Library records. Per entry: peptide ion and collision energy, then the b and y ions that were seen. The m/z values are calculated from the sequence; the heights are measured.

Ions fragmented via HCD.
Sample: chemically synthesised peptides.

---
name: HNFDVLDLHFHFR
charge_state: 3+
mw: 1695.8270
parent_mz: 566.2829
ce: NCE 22
mass: [175.1190, 252.1091, 322.1874, 372.1904, 428.7325, 459.2463, 514.2045, 542.7880, 546.2671, 592.3222, 606.3147, 613.2729, 619.8013, 649.8356, 688.3307, 723.3699, 726.3569, 743.3736, 761.8649, 780.3913, 841.3839, 954.4680]
intensity: [31, 196, 36, 242, 999, 122, 102, 34, 250, 182, 344, 68, 122, 39, 34, 524, 35, 169, 68, 786, 529, 176]
annotation: ["y1", "b2", "y2", "y5^2+", "y6^2+", "y3", "b4", "y8^2+", "b9^2+", "y9^2+", "y4", "b5", "b10^2+", "y10^2+", "b11^2+", "y11^2+", "b6", "y5", "b12^2+", "y12^2+", "b7", "b8"]

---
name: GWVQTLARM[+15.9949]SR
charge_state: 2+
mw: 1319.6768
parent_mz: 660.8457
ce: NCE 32
mass: [175.1190, 244.1080, 262.1510, 343.1765, 409.1864, 425.7318, 471.2350, 489.7611, 539.2953, 572.2827, 632.3350, 636.3246, 749.4087, 912.5050, 978.5150, 1146.5724]
intensity: [470, 999, 107, 235, 68, 33, 29, 60, 113, 55, 47, 28, 23, 72, 30, 57]
annotation: ["y1", "b2", "y2", "b3", "y3", "y7^2+", "b4", "y8^2+", "y9^2+", "b5", "y10^2+", "y5", "y6", "b8", "y8", "b10"]

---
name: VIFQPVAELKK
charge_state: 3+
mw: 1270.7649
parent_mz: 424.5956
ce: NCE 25
mass: [147.1128, 194.6496, 213.1598, 259.1708, 275.2078, 294.6894, 360.2282, 388.2918, 392.7500, 456.7793, 488.2867, 517.3344, 530.3135, 585.3395, 586.8555, 588.3715, 684.4079, 687.4399, 784.4927, 912.5513, 1059.6198]
intensity: [35, 4, 286, 4, 30, 27, 24, 41, 301, 32, 104, 48, 402, 43, 166, 296, 6, 34, 999, 22, 5]
annotation: ["y1", "y3^2+", "b2", "y4^2+", "y2", "y5^2+", "b3", "y3", "y7^2+", "y8^2+", "b4", "y4", "y9^2+", "b5", "y10^2+", "y5", "b6", "y6", "y7", "y8", "y9"]